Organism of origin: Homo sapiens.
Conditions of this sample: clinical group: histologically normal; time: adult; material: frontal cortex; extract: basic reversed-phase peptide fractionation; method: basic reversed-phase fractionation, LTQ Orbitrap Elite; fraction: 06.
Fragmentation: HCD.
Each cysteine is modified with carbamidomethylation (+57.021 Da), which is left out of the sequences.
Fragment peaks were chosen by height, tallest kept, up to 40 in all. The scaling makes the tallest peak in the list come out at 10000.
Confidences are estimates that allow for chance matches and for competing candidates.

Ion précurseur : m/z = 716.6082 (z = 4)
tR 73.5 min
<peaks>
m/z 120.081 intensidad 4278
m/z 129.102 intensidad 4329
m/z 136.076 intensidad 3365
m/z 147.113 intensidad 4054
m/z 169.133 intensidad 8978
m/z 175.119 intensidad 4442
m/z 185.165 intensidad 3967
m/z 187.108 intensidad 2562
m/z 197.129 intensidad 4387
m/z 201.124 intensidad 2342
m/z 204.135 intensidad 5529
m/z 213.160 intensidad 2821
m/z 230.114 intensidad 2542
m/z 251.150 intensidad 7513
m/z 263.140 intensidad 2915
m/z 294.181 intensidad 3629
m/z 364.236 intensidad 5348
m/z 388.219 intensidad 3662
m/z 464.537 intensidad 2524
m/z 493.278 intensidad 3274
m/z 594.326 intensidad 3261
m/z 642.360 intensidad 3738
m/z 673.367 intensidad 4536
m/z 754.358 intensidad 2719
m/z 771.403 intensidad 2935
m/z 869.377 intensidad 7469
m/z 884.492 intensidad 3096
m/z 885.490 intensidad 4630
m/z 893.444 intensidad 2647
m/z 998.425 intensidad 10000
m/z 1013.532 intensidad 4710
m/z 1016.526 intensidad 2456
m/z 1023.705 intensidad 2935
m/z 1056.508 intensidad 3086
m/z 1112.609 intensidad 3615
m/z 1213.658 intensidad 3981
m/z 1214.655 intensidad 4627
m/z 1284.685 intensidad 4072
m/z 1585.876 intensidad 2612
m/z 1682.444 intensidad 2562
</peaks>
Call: IHLETCDEPVASVQATVELETSHIGK
Match probability: 99%
Molecular formula: C122H199N33O44S
Precursor mass error: -1.1 ppm
Bond coverage: 16 of 25
Taxon: Homo sapiens
Neutral mass: 2862.404 Da
Order not shown by the fragments: I1-H2, P9-Q14, T21-I24
Peak annotations:
<peaks>
m/z 120.081 intensidad 4278 [unassigned]
m/z 129.102 intensidad 4329 [y1-H2O]
m/z 136.076 intensidad 3365 [unassigned]
m/z 147.113 intensidad 4054 [y1]
m/z 169.133 intensidad 8978 [PV-CO internal]
m/z 175.119 intensidad 4442 [unassigned]
m/z 185.165 intensidad 3967 [unassigned]
m/z 187.108 intensidad 2562 [y2-NH3]
m/z 197.129 intensidad 4387 [PV internal]
m/z 201.124 intensidad 2342 [TV internal]
m/z 204.135 intensidad 5529 [y2]
m/z 213.160 intensidad 2821 [unassigned]
m/z 230.114 intensidad 2542 [unassigned]
m/z 251.150 intensidad 7513 [b2]
m/z 263.140 intensidad 2915 [unassigned]
m/z 294.181 intensidad 3629 [unassigned]
m/z 364.236 intensidad 5348 [b3]
m/z 388.219 intensidad 3662 [unassigned]
m/z 464.537 intensidad 2524 [unassigned]
m/z 493.278 intensidad 3274 [b4]
m/z 594.326 intensidad 3261 [b5]
m/z 642.360 intensidad 3738 [y6]
m/z 673.367 intensidad 4536 [unassigned]
m/z 754.358 intensidad 2719 [b6]
m/z 771.403 intensidad 2935 [y7]
m/z 869.377 intensidad 7469 [b7]
m/z 884.492 intensidad 3096 [y8]
m/z 885.490 intensidad 4630 [unassigned]
m/z 893.444 intensidad 2647 [unassigned]
m/z 998.425 intensidad 10000 [b8]
m/z 1013.532 intensidad 4710 [y9]
m/z 1016.526 intensidad 2456 [unassigned]
m/z 1023.705 intensidad 2935 [unassigned]
m/z 1056.508 intensidad 3086 [unassigned]
m/z 1112.609 intensidad 3615 [y10]
m/z 1213.658 intensidad 3981 [y11]
m/z 1214.655 intensidad 4627 [y11 isotope]
m/z 1284.685 intensidad 4072 [y12]
m/z 1585.876 intensidad 2612 [unassigned]
m/z 1682.444 intensidad 2562 [unassigned]
</peaks>